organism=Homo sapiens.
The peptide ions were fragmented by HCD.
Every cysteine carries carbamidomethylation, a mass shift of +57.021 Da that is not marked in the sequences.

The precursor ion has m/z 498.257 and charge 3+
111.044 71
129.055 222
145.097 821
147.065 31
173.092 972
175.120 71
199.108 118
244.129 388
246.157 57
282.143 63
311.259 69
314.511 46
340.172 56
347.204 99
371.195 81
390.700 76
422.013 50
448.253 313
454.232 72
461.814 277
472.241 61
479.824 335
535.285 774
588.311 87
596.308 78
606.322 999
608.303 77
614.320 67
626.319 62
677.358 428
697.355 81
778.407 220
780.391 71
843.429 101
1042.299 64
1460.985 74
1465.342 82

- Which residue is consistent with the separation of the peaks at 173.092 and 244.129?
  gap=71.037; residue=alanine (A); residue mass=71.037

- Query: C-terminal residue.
  It is arginine (R).

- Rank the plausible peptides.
  1) TAAPTTATTAASTTAR, confident, 99%

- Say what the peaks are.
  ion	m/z
a2	145.097
b2	173.092
y1	175.120
int. PT	199.108
b3	244.129
y2	246.157
y3	347.204
int. APTT	371.195
y4	448.253
int. PTTAT	472.241
y5	535.285
y6-H2O	588.311
b7-H2O	596.308
y6	606.322
b7	614.320
y7	677.358
b8-H2O	697.355
y8	778.407

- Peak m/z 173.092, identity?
  The ion b2 gives the peak at m/z 173.092; it corresponds to the first 2 residues (TA), charge 1+.

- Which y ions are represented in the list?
  y1, y2, y3, y4, y5, y6, y7 and y8.

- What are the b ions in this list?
  b2, b3 and b7.

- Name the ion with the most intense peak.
  The ion y6 gives the peak at m/z 606.322; it corresponds to the last 6 residues (ASTTAR), charge 1+.